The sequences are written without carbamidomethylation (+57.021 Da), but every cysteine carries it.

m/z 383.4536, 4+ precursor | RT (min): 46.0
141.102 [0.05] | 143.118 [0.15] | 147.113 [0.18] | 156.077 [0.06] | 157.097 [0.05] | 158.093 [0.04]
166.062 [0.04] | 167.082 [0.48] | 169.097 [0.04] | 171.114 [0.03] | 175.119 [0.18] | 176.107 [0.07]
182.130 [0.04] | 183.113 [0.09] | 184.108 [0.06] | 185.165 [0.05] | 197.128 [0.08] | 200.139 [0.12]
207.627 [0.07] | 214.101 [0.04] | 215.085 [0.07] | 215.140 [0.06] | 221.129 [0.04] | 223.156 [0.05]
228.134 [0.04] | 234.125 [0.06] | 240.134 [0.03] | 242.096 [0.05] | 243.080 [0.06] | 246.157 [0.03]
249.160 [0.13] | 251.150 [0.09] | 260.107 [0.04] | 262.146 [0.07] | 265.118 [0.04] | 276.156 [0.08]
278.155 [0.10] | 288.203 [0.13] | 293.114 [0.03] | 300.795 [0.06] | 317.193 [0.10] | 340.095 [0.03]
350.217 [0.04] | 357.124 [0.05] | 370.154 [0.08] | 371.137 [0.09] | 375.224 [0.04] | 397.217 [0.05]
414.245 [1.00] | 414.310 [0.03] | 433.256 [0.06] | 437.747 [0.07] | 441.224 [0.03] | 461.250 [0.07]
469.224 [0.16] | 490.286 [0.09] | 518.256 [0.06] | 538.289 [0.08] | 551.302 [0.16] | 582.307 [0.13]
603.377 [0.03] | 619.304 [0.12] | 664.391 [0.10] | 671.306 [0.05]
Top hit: AVGVEYIKDGQSHK, probability 90%
Modifications: none
Elemental formula: C67H107N19O22
Precursor neutral mass: 1529.785 Da
Residues whose order the peaks leave open: A1-V2, V4-E5, I7-K8, D9-H13
Ions assigned:
a2 143.12
y1 147.11
b2 171.11
a3 200.14
b3 228.13
y9²⁺ 538.29
b6 619.30
y6 671.31

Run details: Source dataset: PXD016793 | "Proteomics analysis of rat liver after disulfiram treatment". Sample from Rattus norvegicus. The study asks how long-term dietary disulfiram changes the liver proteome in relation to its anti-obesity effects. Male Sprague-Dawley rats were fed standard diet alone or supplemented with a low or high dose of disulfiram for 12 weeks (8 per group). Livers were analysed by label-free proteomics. Conditions of this sample: strain: Sprague-Dawley; material: liver; treatment: none (standard diet alone); dose: 0 mg/kg body weight; medium: standard diet; time: 12 weeks. Proteolysis was carried out with trypsin. The measurements used Q Exactive as the mass spectrometer and HCD for fragmentation.